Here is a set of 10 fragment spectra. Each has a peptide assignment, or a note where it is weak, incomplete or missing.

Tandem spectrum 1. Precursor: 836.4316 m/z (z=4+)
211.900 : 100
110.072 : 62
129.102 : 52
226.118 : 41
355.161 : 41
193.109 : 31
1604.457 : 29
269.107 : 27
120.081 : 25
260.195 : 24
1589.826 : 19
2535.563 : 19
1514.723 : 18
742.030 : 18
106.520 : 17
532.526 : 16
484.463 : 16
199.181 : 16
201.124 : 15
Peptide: HMGTDYKVEIEGKDYTPQEVSAIILQHLK (60%); something unlisted (40%)
Peak identities:
211.900 : 100 = none
110.072 : 62 = immonium H
129.102 : 52 = y(1)-H2O
226.118 : 41 = none
355.161 : 41 = PQE internal
193.109 : 31 = none
1604.457 : 29 = none
269.107 : 27 = b(2)
120.081 : 25 = none
260.195 : 24 = y(2)
1589.826 : 19 = b(28)-H2O++
2535.563 : 19 = none
1514.723 : 18 = none
742.030 : 18 = none
106.520 : 17 = none
532.526 : 16 = none
484.463 : 16 = none
199.181 : 16 = none
201.124 : 15 = none

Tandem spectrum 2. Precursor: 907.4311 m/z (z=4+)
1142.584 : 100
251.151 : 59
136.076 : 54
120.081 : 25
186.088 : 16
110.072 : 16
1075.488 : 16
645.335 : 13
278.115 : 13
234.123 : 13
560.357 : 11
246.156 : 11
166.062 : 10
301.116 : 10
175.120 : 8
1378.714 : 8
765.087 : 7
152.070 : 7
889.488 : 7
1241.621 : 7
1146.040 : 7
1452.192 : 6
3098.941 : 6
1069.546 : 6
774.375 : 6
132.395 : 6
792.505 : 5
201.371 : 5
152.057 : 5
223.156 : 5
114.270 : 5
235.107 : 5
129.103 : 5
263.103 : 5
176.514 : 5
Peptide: LHPLVC[+71.0371]TAYNADFDGDQM[+15.9949]AVHVPLSAEAQAEAR (90%)
Peak identities:
1142.584 : 100 = y(11)
251.151 : 59 = b(2)
136.076 : 54 = immonium Y
120.081 : 25 = immonium F
186.088 : 16 = NA internal
110.072 : 16 = immonium H
1075.488 : 16 = b(19)++
645.335 : 13 = y(6)
278.115 : 13 = YN internal
234.123 : 13 = none
560.357 : 11 = b(5)
246.156 : 11 = y(2)
166.062 : 10 = none
301.116 : 10 = NAD internal
175.120 : 8 = y(1)
1378.714 : 8 = y(13)
765.087 : 7 = none
152.070 : 7 = none
889.488 : 7 = none
1241.621 : 7 = none
1146.040 : 7 = none
1452.192 : 6 = none
3098.941 : 6 = none
1069.546 : 6 = b(9)
774.375 : 6 = y(7)
132.395 : 6 = none
792.505 : 5 = none
201.371 : 5 = none
152.057 : 5 = none
223.156 : 5 = a(2)
114.270 : 5 = none
235.107 : 5 = AY internal
129.103 : 5 = none
263.103 : 5 = DF internal
176.514 : 5 = none

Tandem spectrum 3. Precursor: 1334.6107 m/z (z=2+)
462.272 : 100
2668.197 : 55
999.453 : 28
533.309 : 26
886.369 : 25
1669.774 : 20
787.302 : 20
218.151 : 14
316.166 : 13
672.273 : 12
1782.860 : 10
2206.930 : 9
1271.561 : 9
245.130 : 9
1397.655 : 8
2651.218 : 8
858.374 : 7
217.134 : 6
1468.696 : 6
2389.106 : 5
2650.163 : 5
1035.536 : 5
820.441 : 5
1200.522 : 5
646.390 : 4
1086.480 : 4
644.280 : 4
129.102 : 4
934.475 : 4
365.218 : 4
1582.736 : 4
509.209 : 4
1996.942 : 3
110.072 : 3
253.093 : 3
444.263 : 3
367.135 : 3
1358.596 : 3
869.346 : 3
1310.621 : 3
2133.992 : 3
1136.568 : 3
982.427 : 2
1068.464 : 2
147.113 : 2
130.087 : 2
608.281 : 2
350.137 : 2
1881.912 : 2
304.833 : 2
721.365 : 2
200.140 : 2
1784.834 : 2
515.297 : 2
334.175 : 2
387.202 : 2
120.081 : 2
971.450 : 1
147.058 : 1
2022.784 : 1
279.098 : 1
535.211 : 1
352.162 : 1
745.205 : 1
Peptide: YDAANHDVISNASC[+71.0371]TTNC[+71.0371]LAPFAK (90%)
Peak identities:
462.272 : 100 = y(4)
2668.197 : 55 = prec
999.453 : 28 = b(9)
533.309 : 26 = y(5)
886.369 : 25 = b(8)
1669.774 : 20 = y(15)
787.302 : 20 = b(7)
218.151 : 14 = y(2)
316.166 : 13 = APF internal
672.273 : 12 = b(6)
1782.860 : 10 = y(16)
2206.930 : 9 = b(20)
1271.561 : 9 = b(12)
245.130 : 9 = PF internal
1397.655 : 8 = y(12)
2651.218 : 8 = none
858.374 : 7 = a(8)
217.134 : 6 = PF-CO internal
1468.696 : 6 = y(13)
2389.106 : 5 = none
2650.163 : 5 = none
1035.536 : 5 = y(9)
820.441 : 5 = y(7)
1200.522 : 5 = b(11)
646.390 : 4 = y(6)
1086.480 : 4 = b(10)
644.280 : 4 = a(6)
129.102 : 4 = y(1)-H2O
934.475 : 4 = y(8)
365.218 : 4 = y(3)
1582.736 : 4 = y(14)
509.209 : 4 = none
1996.942 : 3 = y(18)
110.072 : 3 = immonium H
253.093 : 3 = HD internal
444.263 : 3 = y(4)-H2O
367.135 : 3 = NHD internal
1358.596 : 3 = b(13)
869.346 : 3 = b(8)-NH3
1310.621 : 3 = y(11)
2133.992 : 3 = y(19)
1136.568 : 3 = y(10)
982.427 : 2 = b(9)-NH3
1068.464 : 2 = b(19)++
147.113 : 2 = y(1)
130.087 : 2 = y(1)-NH3
608.281 : 2 = none
350.137 : 2 = b(3)
1881.912 : 2 = y(17)
304.833 : 2 = none
721.365 : 2 = none
200.140 : 2 = y(2)-H2O
1784.834 : 2 = none
515.297 : 2 = none
334.175 : 2 = none
387.202 : 2 = APFA internal
120.081 : 2 = immonium F
971.450 : 1 = none
147.058 : 1 = none
2022.784 : 1 = none
279.098 : 1 = b(2)
535.211 : 1 = b(5)
352.162 : 1 = HDV internal
745.205 : 1 = none

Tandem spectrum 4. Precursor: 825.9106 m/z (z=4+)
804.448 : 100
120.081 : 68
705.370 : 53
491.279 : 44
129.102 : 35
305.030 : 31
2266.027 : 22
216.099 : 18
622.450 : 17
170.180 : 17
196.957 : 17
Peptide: GVEM[+15.9949]DAYEVGQEVKVEIFSAGEIVDVTGVSK (60%); something unlisted (40%)
Peak identities:
804.448 : 100 = y(8)
120.081 : 68 = immonium F
705.370 : 53 = y(7)
491.279 : 44 = y(5)
129.102 : 35 = a(2)
305.030 : 31 = none
2266.027 : 22 = none
216.099 : 18 = SAG internal
622.450 : 17 = none
170.180 : 17 = none
196.957 : 17 = none

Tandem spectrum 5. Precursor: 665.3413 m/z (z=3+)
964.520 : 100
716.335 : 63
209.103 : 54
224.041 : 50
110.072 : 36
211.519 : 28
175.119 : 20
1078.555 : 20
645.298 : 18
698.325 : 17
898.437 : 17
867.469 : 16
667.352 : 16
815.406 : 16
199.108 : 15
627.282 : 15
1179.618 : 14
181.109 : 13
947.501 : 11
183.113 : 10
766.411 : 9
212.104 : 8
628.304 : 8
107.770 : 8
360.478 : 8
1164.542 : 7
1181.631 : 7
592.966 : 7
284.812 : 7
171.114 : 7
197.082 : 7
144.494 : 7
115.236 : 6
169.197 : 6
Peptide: HATSFTAVTNPTVNSYKR (99%)
Peak identities:
964.520 : 100 = y(8)
716.335 : 63 = b(7)
209.103 : 54 = b(2)
224.041 : 50 = none
110.072 : 36 = immonium H
211.519 : 28 = none
175.119 : 20 = y(1)
1078.555 : 20 = y(9)
645.298 : 18 = b(6)
698.325 : 17 = b(7)-H2O
898.437 : 17 = b(9)-H2O
867.469 : 16 = y(7)
667.352 : 16 = y(5)
815.406 : 16 = b(8)
199.108 : 15 = PT internal
627.282 : 15 = b(6)-H2O
1179.618 : 14 = y(10)
181.109 : 13 = a(2)
947.501 : 11 = y(8)-NH3
183.113 : 10 = none
766.411 : 9 = y(6)
212.104 : 8 = NP internal
628.304 : 8 = none
107.770 : 8 = none
360.478 : 8 = none
1164.542 : 7 = none
1181.631 : 7 = none
592.966 : 7 = none
284.812 : 7 = none
171.114 : 7 = AV internal
197.082 : 7 = none
144.494 : 7 = none
115.236 : 6 = none
169.197 : 6 = none

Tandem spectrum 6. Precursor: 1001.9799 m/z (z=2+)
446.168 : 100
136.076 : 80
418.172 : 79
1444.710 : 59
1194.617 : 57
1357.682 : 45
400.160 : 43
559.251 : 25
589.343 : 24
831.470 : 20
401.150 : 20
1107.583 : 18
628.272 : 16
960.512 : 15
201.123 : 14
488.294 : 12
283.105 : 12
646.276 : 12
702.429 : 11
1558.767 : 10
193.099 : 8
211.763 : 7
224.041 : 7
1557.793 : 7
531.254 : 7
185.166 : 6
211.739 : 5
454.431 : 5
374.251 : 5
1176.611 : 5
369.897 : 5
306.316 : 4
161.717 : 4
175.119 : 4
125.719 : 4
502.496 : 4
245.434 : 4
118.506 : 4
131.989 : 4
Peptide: [-17.0265]-QNGYLSYSFEELTNARK (99%)
Peak identities:
446.168 : 100 = b(4)
136.076 : 80 = immonium Y
418.172 : 79 = a(4)
1444.710 : 59 = y(12)
1194.617 : 57 = y(10)
1357.682 : 45 = y(11)
400.160 : 43 = none
559.251 : 25 = b(5)
589.343 : 24 = y(5)
831.470 : 20 = y(7)
401.150 : 20 = none
1107.583 : 18 = y(9)
628.272 : 16 = b(6)-H2O
960.512 : 15 = y(8)
201.123 : 14 = LS internal
488.294 : 12 = y(4)
283.105 : 12 = b(3)
646.276 : 12 = none
702.429 : 11 = y(6)
1558.767 : 10 = none
193.099 : 8 = none
211.763 : 7 = none
224.041 : 7 = none
1557.793 : 7 = y(13)
531.254 : 7 = a(5)
185.166 : 6 = none
211.739 : 5 = none
454.431 : 5 = none
374.251 : 5 = y(3)
1176.611 : 5 = y(10)-H2O
369.897 : 5 = none
306.316 : 4 = none
161.717 : 4 = none
175.119 : 4 = none
125.719 : 4 = none
502.496 : 4 = none
245.434 : 4 = none
118.506 : 4 = none
131.989 : 4 = none

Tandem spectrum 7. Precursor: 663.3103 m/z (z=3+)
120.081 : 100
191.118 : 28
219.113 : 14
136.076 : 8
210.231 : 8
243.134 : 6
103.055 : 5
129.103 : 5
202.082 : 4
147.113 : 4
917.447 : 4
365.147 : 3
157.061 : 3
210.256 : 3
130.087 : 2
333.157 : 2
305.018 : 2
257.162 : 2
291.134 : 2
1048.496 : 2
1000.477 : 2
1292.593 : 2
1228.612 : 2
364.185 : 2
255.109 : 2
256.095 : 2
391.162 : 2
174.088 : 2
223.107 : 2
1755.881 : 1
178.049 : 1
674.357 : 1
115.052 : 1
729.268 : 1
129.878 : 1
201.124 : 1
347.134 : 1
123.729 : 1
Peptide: FANSYLEVM[+15.9949]NERENQK (90%)
Peak identities:
120.081 : 100 = immonium F
191.118 : 28 = a(2)
219.113 : 14 = b(2)
136.076 : 8 = immonium Y
210.231 : 8 = none
243.134 : 6 = LE internal
103.055 : 5 = none
129.103 : 5 = y(1)-H2O
202.082 : 4 = NS internal
147.113 : 4 = y(1)
917.447 : 4 = y(7)
365.147 : 3 = NSY internal
157.061 : 3 = none
210.256 : 3 = none
130.087 : 2 = y(1)-NH3
333.157 : 2 = b(3)
305.018 : 2 = none
257.162 : 2 = y(2)-H2O
291.134 : 2 = none
1048.496 : 2 = none
1000.477 : 2 = y(8)-CH4SO
1292.593 : 2 = y(10)
1228.612 : 2 = none
364.185 : 2 = SYL internal
255.109 : 2 = none
256.095 : 2 = none
391.162 : 2 = none
174.088 : 2 = NS-CO internal
223.107 : 2 = none
1755.881 : 1 = none
178.049 : 1 = none
674.357 : 1 = y(5)
115.052 : 1 = none
729.268 : 1 = none
129.878 : 1 = none
201.124 : 1 = none
347.134 : 1 = NSY-H2O internal
123.729 : 1 = none

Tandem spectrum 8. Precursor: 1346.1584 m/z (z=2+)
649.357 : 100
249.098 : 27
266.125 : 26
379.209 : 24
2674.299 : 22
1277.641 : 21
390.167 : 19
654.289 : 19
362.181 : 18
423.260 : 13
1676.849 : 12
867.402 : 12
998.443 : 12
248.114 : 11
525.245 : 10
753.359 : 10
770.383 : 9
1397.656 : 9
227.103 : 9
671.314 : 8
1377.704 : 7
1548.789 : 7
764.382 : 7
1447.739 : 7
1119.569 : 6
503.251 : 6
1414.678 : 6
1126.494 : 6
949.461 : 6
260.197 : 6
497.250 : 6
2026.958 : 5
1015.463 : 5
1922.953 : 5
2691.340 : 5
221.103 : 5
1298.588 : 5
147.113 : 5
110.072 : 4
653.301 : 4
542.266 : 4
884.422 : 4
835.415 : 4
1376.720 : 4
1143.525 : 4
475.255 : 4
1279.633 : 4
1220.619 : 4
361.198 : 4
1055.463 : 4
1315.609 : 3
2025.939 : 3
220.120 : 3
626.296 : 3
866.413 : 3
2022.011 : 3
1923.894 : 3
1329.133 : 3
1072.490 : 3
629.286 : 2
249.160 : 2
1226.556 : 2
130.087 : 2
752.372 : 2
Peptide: QHLYEVNMGATAVGTGLNADPEYIK (99%)
Peak identities:
649.357 : 100 = y(5)
249.098 : 27 = b(2)-NH3
266.125 : 26 = b(2)
379.209 : 24 = b(3)
2674.299 : 22 = none
1277.641 : 21 = y(12)
390.167 : 19 = PEY internal
654.289 : 19 = b(5)-NH3
362.181 : 18 = b(3)-NH3
423.260 : 13 = y(3)
1676.849 : 12 = y(17)
867.402 : 12 = b(7)-NH3
998.443 : 12 = b(8)-NH3
248.114 : 11 = b(2)-H2O
525.245 : 10 = b(4)-NH3
753.359 : 10 = b(6)-NH3
770.383 : 9 = b(6)
1397.656 : 9 = b(13)-NH3
227.103 : 9 = PE internal
671.314 : 8 = b(5)
1377.704 : 7 = none
1548.789 : 7 = y(15)
764.382 : 7 = y(6)
1447.739 : 7 = y(14)
1119.569 : 6 = y(10)
503.251 : 6 = PEYI internal
1414.678 : 6 = b(13)
1126.494 : 6 = b(10)-NH3
949.461 : 6 = y(8)
260.197 : 6 = y(2)
497.250 : 6 = none
2026.958 : 5 = b(20)-NH3 isotope
1015.463 : 5 = b(8)
1922.953 : 5 = none
2691.340 : 5 = none
221.103 : 5 = none
1298.588 : 5 = b(12)-NH3
147.113 : 5 = y(1)
110.072 : 4 = immonium H
653.301 : 4 = b(5)-H2O
542.266 : 4 = b(4)
884.422 : 4 = b(7)
835.415 : 4 = y(7)
1376.720 : 4 = none
1143.525 : 4 = b(10)
475.255 : 4 = none
1279.633 : 4 = none
1220.619 : 4 = y(11)
361.198 : 4 = b(3)-H2O
1055.463 : 4 = b(9)-NH3
1315.609 : 3 = b(12)
2025.939 : 3 = b(20)-NH3
220.120 : 3 = none
626.296 : 3 = none
866.413 : 3 = b(7)-H2O
2022.011 : 3 = none
1923.894 : 3 = none
1329.133 : 3 = none
1072.490 : 3 = b(9)
629.286 : 2 = none
249.160 : 2 = none
1226.556 : 2 = b(11)-H2O
130.087 : 2 = y(1)-NH3
752.372 : 2 = b(6)-H2O

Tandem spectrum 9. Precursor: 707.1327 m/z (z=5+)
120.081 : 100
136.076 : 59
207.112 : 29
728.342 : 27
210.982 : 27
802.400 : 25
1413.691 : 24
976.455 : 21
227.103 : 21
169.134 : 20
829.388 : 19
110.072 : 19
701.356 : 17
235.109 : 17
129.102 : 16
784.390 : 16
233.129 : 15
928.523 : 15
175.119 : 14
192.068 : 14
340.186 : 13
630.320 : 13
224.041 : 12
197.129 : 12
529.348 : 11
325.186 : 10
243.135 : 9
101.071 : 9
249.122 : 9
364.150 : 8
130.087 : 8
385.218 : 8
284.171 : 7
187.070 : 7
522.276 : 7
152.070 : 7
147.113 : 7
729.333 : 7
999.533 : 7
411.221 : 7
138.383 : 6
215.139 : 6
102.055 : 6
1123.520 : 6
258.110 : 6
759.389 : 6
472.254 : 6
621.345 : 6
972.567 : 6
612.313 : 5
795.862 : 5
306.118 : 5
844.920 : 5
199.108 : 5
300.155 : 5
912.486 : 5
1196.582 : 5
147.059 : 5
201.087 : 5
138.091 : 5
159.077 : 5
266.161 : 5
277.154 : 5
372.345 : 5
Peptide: LRSDGTATPVQNGDRSPFC[+71.0371]SFTFFTPDMTHK (90%)
Peak identities:
120.081 : 100 = immonium F
136.076 : 59 = none
207.112 : 29 = none
728.342 : 27 = y(6)
210.982 : 27 = none
802.400 : 25 = b(8)
1413.691 : 24 = none
976.455 : 21 = y(8)
227.103 : 21 = none
169.134 : 20 = none
829.388 : 19 = y(7)
110.072 : 19 = immonium H
701.356 : 17 = b(7)
235.109 : 17 = none
129.102 : 16 = y(1)-H2O
784.390 : 16 = b(8)-H2O
233.129 : 15 = none
928.523 : 15 = none
175.119 : 14 = none
192.068 : 14 = none
340.186 : 13 = none
630.320 : 13 = b(6)
224.041 : 12 = none
197.129 : 12 = none
529.348 : 11 = none
325.186 : 10 = PVQ internal
243.135 : 9 = none
101.071 : 9 = immonium Q
249.122 : 9 = none
364.150 : 8 = none
130.087 : 8 = y(1)-NH3
385.218 : 8 = y(3)
284.171 : 7 = y(2)
187.070 : 7 = none
522.276 : 7 = none
152.070 : 7 = none
147.113 : 7 = y(1)
729.333 : 7 = none
999.533 : 7 = none
411.221 : 7 = none
138.383 : 6 = none
215.139 : 6 = none
102.055 : 6 = none
1123.520 : 6 = y(9)
258.110 : 6 = none
759.389 : 6 = none
472.254 : 6 = b(4)
621.345 : 6 = none
972.567 : 6 = none
612.313 : 5 = b(6)-H2O
795.862 : 5 = none
306.118 : 5 = none
844.920 : 5 = none
199.108 : 5 = none
300.155 : 5 = none
912.486 : 5 = none
1196.582 : 5 = none
147.059 : 5 = none
201.087 : 5 = none
138.091 : 5 = none
159.077 : 5 = none
266.161 : 5 = y(2)-H2O
277.154 : 5 = none
372.345 : 5 = none

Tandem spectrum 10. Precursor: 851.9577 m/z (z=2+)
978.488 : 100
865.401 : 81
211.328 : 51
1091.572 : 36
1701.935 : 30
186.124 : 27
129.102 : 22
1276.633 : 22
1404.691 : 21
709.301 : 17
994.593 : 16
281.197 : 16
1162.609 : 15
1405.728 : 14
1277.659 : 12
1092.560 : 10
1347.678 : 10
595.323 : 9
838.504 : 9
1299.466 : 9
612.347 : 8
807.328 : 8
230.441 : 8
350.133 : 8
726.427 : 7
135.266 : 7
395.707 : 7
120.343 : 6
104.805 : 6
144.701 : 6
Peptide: GKLGANAILGVSMAC[+71.0371]AR (90%)
Peak identities:
978.488 : 100 = y(9)
865.401 : 81 = y(8)
211.328 : 51 = none
1091.572 : 36 = y(10)
1701.935 : 30 = none
186.124 : 27 = b(2)
129.102 : 22 = none
1276.633 : 22 = y(12)
1404.691 : 21 = y(14)
709.301 : 17 = y(6)
994.593 : 16 = b(11)
281.197 : 16 = b(3)-H2O
1162.609 : 15 = y(11)
1405.728 : 14 = none
1277.659 : 12 = none
1092.560 : 10 = none
1347.678 : 10 = y(13)
595.323 : 9 = b(7)-NH3
838.504 : 9 = b(9)
1299.466 : 9 = none
612.347 : 8 = b(7)
807.328 : 8 = none
230.441 : 8 = none
350.133 : 8 = none
726.427 : 7 = none
135.266 : 7 = none
395.707 : 7 = none
120.343 : 6 = none
104.805 : 6 = none
144.701 : 6 = none

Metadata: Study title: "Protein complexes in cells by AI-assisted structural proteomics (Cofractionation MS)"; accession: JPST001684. Sample source (organism): Bacillus subtilis subsp. subtilis str. 168. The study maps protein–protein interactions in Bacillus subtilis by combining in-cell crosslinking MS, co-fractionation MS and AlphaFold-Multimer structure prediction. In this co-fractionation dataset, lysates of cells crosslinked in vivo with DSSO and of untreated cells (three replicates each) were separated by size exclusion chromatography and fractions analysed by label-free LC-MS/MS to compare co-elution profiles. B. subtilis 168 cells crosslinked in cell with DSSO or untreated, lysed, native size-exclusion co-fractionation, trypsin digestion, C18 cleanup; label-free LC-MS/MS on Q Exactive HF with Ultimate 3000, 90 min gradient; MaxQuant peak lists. Proteolysis was carried out with trypsin.